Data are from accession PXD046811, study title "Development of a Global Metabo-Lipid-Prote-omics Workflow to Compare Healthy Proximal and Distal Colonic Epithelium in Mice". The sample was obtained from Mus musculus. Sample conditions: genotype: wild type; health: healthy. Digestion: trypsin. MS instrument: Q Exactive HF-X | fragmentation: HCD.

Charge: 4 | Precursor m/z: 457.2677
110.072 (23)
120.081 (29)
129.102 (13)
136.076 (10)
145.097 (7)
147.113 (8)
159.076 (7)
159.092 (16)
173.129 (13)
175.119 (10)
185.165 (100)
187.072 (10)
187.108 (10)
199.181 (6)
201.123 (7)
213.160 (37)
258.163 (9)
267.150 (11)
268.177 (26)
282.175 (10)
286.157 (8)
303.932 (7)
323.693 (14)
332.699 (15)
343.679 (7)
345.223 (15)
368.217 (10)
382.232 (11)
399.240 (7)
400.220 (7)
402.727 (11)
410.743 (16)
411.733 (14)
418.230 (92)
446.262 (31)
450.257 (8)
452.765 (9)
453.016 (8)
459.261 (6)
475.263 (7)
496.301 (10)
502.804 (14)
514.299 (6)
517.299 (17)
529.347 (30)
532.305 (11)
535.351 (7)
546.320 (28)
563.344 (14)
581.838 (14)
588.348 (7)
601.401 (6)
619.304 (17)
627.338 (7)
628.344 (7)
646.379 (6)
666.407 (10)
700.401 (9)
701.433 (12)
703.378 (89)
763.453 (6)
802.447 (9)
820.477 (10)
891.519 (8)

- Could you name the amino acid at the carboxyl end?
  Residue: arginine (R).

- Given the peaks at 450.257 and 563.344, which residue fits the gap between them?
  Here the gap is 113.087, a match for leucine or isoleucine (L/I) with its residue mass of 113.084.

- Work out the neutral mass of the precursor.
  1825.042 Da = 4 × (m/z − 1.00728).

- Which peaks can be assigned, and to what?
  175.12 = y1, 345.22 = y3, 529.35 = y5, 666.41 = y6, 763.45 = y7, 382.23 = y7++, 820.48 = y8, 410.74 = y8++, 891.52 = y9, 446.26 = y9++, 502.80 = y10++, 546.32 = y11++, 581.84 = y12++, 450.26 = b4, 563.34 = b5, 282.18 = b5++, 332.70 = b6++, 368.22 = b7++, 411.73 = b8++, 532.31 = b11++, 646.38 = b6-H2O, 323.69 = b6-H2O++, 402.73 = b8-H2O++, 452.77 = precursor-H2O++++, 453.02 = precursor-NH3++++, 110.07 = imm(H)

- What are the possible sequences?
  HRVGLTASLAGPHAILGR
ID confidence: confident, 99%
Close rivals: n/a

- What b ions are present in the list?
  b4, b5, b6, b7, b8 and b11.

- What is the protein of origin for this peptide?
  Extracellular superoxide dismutase [Cu-Zn] (Sod3, O09164), residues 173 to 190.

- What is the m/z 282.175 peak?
  The peak at m/z 282.175 belongs to b5++, i.e. the first 5 residues (HRVGL), charge 2+.

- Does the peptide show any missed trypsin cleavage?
  Missed after R2; count 1.